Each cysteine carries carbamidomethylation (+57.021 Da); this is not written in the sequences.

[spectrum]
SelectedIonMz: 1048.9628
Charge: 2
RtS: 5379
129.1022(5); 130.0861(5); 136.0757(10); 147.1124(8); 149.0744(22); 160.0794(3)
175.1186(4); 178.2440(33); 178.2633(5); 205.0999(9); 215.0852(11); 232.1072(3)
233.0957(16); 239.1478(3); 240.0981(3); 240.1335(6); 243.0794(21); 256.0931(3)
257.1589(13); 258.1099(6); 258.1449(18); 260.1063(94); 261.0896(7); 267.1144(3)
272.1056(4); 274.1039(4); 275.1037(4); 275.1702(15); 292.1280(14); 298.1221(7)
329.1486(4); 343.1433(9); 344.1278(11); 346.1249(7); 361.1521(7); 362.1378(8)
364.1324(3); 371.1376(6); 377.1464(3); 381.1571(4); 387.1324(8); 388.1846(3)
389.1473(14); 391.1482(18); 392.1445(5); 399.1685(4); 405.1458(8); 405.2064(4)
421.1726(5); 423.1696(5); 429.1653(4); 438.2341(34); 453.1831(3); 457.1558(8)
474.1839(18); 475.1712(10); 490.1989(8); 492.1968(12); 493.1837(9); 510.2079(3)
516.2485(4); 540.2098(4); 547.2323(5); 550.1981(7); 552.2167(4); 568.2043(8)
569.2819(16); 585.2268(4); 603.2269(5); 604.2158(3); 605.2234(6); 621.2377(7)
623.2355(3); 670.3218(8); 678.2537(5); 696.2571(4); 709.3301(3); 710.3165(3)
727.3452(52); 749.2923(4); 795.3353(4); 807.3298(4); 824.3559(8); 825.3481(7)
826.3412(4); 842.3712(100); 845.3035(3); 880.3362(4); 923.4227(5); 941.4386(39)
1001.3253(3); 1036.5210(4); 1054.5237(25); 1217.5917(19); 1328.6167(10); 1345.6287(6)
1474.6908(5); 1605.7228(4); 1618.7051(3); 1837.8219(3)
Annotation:
m/z 147.1124: y_1 +K
m/z 275.1702: y_2 +Q
m/z 438.2341: y_3 +Y
m/z 569.2819: y_4 +M
m/z 670.3218: y_5 +T
m/z 727.3452: y_6 +G
m/z 842.3712: y_7 +D
m/z 941.4386: y_8 +V
m/z 1054.5237: y_9 +L
m/z 1217.5917: y_10 +Y
m/z 1474.6908: y_12 +EQ
m/z 1605.7228: y_13 +M
m/z 1837.8219: y_15 +MT
m/z 260.1063: b_2 +MQ
m/z 391.1482: b_3 +M
m/z 492.1968: b_4 +T
m/z 623.2355: b_5 +M
m/z 880.3362: b_7 +EQ
m/z 129.1022: y_1-H2O
m/z 130.0861: y_1-NH3
m/z 257.1589: y_2-H2O
m/z 258.1449: y_2-NH3
m/z 709.3301: y_6-H2O
m/z 710.3165: y_6-NH3
m/z 824.3559: y_7-H2O
m/z 825.3481: y_7-NH3
m/z 923.4227: y_8-H2O
m/z 1036.5210: y_9-H2O
m/z 1328.6167: y_11-NH3
m/z 243.0794: b_2-NH3
m/z 474.1839: b_4-H2O
m/z 475.1712: b_4-NH3
m/z 605.2234: b_5-H2O
m/z 205.0999: internal MT-CO
m/z 215.0852: internal MT-H2O
m/z 233.0957: internal MT
m/z 240.0981: internal EQ-H2O
m/z 256.0931: internal DGT-H2O
m/z 258.1099: internal EQ
m/z 261.0896: internal ME
m/z 274.1039: internal DGT
m/z 292.1280: internal QY
m/z 343.1433: internal QMT-H2O
m/z 344.1278: internal TME-H2O
m/z 361.1521: internal QMT
m/z 362.1378: internal TME
m/z 371.1376: internal MEQ-H2O
m/z 389.1473: internal MEQ
m/z 405.1458: internal DGTM
m/z 421.1726: internal EQY
m/z 423.1696: internal MYQ
m/z 453.1831: internal GTMY
m/z 490.1989: internal TMEQ
m/z 136.0757: imm Y
Call: MQMTMEQYLVDGTMYQK
Confidence: 99%
Mods: none
Monoisotopic mass: 2095.9087 Da
Precursor error: +1.1 ppm
Backbone bonds with an ion: 14 of 16
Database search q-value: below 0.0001

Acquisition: The sample analysed here came from Moorella thermoacetica ATCC 39073. Proteomics of the Moorella thermoacetica-CdS photosynthetic biohybrid system, aiming to clarify electron transport, CO2 fixation and energy production. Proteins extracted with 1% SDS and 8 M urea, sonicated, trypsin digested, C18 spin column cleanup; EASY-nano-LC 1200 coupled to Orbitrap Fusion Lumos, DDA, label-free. Proteins were cut into peptides with trypsin. Spectra from Orbitrap Fusion Lumos, fragmentation method HCD.